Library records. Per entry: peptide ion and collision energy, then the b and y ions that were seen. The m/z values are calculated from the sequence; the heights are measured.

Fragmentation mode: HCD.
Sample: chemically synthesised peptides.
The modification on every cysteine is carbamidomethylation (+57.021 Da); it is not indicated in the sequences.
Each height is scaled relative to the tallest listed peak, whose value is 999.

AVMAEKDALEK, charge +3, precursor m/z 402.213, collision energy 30
m=147.113;h=999 "y1"
m=171.113;h=500 "b2"
m=276.155;h=330 "y2"
m=352.203;h=190 "y6(2+)"
m=389.239;h=90 "y3"
m=416.724;h=160 "y7(2+)"
m=452.243;h=579 "y8(2+)"
m=460.277;h=290 "y4"
m=517.763;h=939 "y9(2+)"
m=567.297;h=50 "y10(2+)"
m=575.304;h=360 "y5"
m=703.398;h=410 "y6"
m=832.441;h=340 "y7"
m=903.478;h=460 "y8"

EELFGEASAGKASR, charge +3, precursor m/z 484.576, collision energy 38
m=175.119;h=140 "y1"
m=259.092;h=380 "b2"
m=259.656;h=90 "y5(2+)"
m=262.151;h=80 "y2"
m=295.174;h=140 "y6(2+)"
m=333.188;h=320 "y3"
m=338.690;h=400 "y7(2+)"
m=372.177;h=20 "b3"
m=374.209;h=539 "y8(2+)"
m=438.730;h=120 "y9(2+)"
m=461.283;h=160 "y4"
m=467.241;h=699 "y10(2+)"
m=518.305;h=889 "y5"
m=540.775;h=300 "y11(2+)"
m=589.342;h=699 "y6"
m=676.374;h=999 "y7"
m=747.411;h=979 "y8"
m=876.453;h=160 "y9"
m=933.475;h=609 "y10"
m=1080.543;h=70 "y11"

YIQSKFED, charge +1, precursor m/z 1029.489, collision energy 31
m=277.155;h=500 "b2"
m=405.213;h=999 "b3"
m=410.156;h=160 "y3"
m=492.245;h=450 "b4"
m=538.251;h=549 "y4"
m=620.340;h=230 "b5"
m=625.283;h=539 "y5"
m=753.341;h=210 "y6"
m=767.409;h=679 "b6"
m=896.451;h=360 "b7"

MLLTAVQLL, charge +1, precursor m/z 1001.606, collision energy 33
m=132.102;h=210 "y1"
m=245.132;h=999 "b2"
m=245.186;h=130 "y2"
m=358.216;h=350 "b3"
m=459.264;h=240 "b4"
m=530.301;h=440 "b5"
m=629.369;h=130 "b6"
m=757.428;h=110 "b7"

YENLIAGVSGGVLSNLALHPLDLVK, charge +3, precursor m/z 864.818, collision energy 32
m=147.113;h=140 "y1"
m=246.181;h=60 "y2"
m=293.113;h=549 "b2"
m=359.265;h=140 "y3"
m=407.156;h=999 "b3"
m=411.248;h=40 "y7(2+)"
m=474.292;h=70 "y4"
m=520.240;h=430 "b4"
m=587.376;h=30 "y5"
m=633.324;h=80 "b5"
m=660.388;h=40 "y12(2+)"
m=684.429;h=869 "y6"
m=704.361;h=40 "b6"
m=716.930;h=70 "y13(2+)"
m=766.464;h=30 "y14(2+)"
m=794.975;h=40 "y15(2+)"
m=821.488;h=400 "y7"
m=823.485;h=110 "y16(2+)"
m=867.001;h=240 "y17(2+)"
m=916.536;h=60 "y18(2+)"
m=934.572;h=190 "y8"
m=945.046;h=200 "y19(2+)"
m=980.565;h=300 "y20(2+)"
m=1005.609;h=340 "y9"
m=1037.107;h=120 "y21(2+)"
m=1118.693;h=150 "y10"
m=1232.736;h=160 "y11"
m=1319.768;h=370 "y12"
m=1432.852;h=330 "y13"
m=1531.921;h=40 "y14"
m=1588.942;h=50 "y15"
m=1645.964;h=50 "y16"
m=1732.996;h=70 "y17"
m=1960.123;h=20 "y20"